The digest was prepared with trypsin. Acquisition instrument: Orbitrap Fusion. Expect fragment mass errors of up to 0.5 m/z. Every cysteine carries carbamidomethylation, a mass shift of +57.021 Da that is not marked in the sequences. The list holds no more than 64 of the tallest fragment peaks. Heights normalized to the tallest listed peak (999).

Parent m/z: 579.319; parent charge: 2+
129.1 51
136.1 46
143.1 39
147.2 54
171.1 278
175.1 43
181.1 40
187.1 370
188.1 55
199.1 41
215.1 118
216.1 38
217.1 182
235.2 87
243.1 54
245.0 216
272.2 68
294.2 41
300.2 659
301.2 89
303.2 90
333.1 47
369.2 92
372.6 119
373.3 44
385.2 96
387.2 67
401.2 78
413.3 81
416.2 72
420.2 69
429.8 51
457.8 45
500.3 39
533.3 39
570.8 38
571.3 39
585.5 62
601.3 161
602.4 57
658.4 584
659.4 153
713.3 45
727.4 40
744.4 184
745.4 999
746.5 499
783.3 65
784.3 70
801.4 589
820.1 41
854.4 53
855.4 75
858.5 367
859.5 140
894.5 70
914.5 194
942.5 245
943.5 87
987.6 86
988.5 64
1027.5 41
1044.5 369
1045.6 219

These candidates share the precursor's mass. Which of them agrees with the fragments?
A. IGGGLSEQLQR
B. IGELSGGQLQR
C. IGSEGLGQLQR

IGELSGGQLQR, option B. Per candidate, the matched b and y ions number 7 for A, 16 for B and 10 for C.

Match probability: 0.99
Peak assignments:
  175.1 y1
  303.2 y2
  416.2 y3
  601.3 y5
  658.4 y6
  745.4 y7
  373.3 y7^2+
  858.5 y8
  429.8 y8^2+
  987.6 y9
  1044.5 y10
  171.1 b2
  300.2 b3
  413.3 b4
  500.3 b5
  855.4 b9
  727.4 y7-H2O
  1027.5 y10-NH3
  143.1 a2
  272.2 a3
  385.2 a4
  602.4 y5 iso1
  659.4 y6 iso1
  746.5 y7 iso1
  859.5 y8 iso1
  988.5 y9 iso1
  1045.6 y10 iso1